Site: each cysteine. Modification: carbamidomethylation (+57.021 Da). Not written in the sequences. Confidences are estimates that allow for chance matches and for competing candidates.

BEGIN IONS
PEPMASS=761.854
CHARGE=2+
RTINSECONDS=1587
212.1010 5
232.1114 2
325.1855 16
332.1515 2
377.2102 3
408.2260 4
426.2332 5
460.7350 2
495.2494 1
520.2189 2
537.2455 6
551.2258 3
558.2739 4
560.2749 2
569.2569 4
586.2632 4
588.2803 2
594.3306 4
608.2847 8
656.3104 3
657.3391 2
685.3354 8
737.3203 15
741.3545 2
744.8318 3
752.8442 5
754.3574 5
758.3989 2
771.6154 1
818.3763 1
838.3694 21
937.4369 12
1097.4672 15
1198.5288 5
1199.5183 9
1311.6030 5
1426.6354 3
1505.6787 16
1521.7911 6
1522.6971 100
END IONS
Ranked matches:
  PNLTCVTEACTTR: 99%
Elemental formula: C60H103N19O23S2
Monoisotopic mass: 1521.6916 Da
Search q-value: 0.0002
Protein match: Choline dehydrogenase (CCNA_02725, A0A0H3CBD0)
Location: 211-223
Organism: Caulobacter vibrioides
Stretches of unproven order: P1-N2, T11-R13
Explained peaks:
212.10 → b2
325.19 → b3
377.21 → y3
408.23 → b4-H2O
426.23 → b4
520.22 → y4-NH3
537.25 → y4
586.26 → b5
608.28 → y5
656.31 → y11++
657.34 → a6
685.34 → b6
737.32 → y6
752.84 → precursor-H2O++
838.37 → y7
937.44 → y8
1097.47 → y9
1198.53 → y10
1311.60 → y11
1522.70 → precursor

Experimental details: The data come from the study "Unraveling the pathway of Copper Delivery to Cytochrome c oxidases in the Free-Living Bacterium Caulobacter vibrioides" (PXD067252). Origin (species): Caulobacter vibrioides NA1000. Sample details: strain: NA1000; material: whole cells. Digestion enzyme: trypsin. Measurements were performed with timsTOF Pro as the instrument.